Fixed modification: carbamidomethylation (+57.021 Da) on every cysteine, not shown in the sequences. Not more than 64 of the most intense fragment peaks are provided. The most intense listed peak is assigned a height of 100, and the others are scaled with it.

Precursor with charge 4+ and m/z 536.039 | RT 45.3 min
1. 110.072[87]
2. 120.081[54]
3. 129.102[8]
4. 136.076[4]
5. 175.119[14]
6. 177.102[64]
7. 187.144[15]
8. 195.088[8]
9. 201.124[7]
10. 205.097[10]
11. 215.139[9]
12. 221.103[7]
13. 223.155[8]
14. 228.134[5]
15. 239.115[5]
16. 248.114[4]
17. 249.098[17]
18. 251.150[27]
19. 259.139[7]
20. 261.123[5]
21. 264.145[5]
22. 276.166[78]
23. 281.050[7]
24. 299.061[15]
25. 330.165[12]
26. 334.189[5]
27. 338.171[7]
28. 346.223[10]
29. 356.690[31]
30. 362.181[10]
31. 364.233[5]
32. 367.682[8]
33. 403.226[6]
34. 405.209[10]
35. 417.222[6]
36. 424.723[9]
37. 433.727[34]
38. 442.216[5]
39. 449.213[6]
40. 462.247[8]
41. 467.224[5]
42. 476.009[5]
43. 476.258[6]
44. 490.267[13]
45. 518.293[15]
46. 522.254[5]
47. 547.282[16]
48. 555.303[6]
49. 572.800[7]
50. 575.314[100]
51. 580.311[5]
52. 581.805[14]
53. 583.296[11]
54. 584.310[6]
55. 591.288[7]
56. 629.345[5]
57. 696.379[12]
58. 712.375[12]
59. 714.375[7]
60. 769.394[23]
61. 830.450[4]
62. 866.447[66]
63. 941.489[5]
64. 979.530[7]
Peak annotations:
175.119 y1 +R
276.166 y2 +T
405.209 y3 +E
518.293 y4 +L
575.314 y5 +G
712.375 y6 +H
356.690 y6(2+)
769.394 y7 +G
866.447 y8 +P
433.727 y8(2+)
979.530 y9 +L
490.267 y9(2+)
205.097 b2 +GF
583.296 b5 +QHL
696.379 b6 +L
417.222 b7(2+) +H
581.805 b10(2+) +TLN[+0.9840]
259.139 y2-NH3
424.723 y8-H2O(2+)
714.375 y13-H2O(2+)
572.800 b10-H2O(2+)
629.345 b11-H2O(2+)
177.102 a2
555.303 a5
187.144 internal TL-CO
195.088 internal GH
215.139 internal TL
221.103 internal HT-H2O
223.155 internal HL-CO
239.115 internal HT
251.150 internal HL
330.165 internal TLN[+0.9840]
364.233 internal HLL
462.247 internal PGHGL
467.224 internal HTLN[+0.9840]
591.288 internal PGHGLE
110.072 immonium H
120.081 immonium F
Best match: GFQHLLHTLN[+0.9840]LPGHGLETR (65%); or GFQHLLHTLNLPGHGLETR selected as M+1 (30%)
The 1 Da shift has two readings: isotope or deamidation.
From protein: Kallistatin (SERPINA4, P29622) | Residues: 120-138 | Organism: Homo sapiens | Observed mass: 2140.127 Da

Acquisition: The origin of the sample is Homo sapiens. Proteins were cut into peptides with trypsin. Precursors were fragmented using HCD.